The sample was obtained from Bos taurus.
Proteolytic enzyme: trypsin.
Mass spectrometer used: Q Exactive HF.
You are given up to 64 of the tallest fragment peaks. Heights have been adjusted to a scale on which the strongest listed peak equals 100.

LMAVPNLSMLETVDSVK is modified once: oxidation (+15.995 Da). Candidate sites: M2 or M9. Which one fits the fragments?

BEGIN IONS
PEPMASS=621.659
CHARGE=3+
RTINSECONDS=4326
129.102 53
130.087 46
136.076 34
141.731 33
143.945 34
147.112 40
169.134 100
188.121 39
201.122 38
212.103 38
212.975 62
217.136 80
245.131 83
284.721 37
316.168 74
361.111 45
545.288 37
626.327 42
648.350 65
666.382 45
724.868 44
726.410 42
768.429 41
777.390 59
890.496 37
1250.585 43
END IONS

The signal assigned to b2+ at 245.131, b6+ at 626.327 and y13++ at 724.868 is compatible with M9 and not with M2. The site is M9: LMAVPNLSM[Oxidation]LETVDSVK.

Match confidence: confident, 99%
Annotation: 129.102 y1-H2O+, 130.087 y1-NH3+, 147.112 y1+, 201.122 internal LS, 212.103 internal PN, 217.136 a2+, 245.131 b2+, 316.168 b3+, 626.327 b6+, 648.350 y6+, 724.868 y13++, 777.390 y7+, 890.496 y8+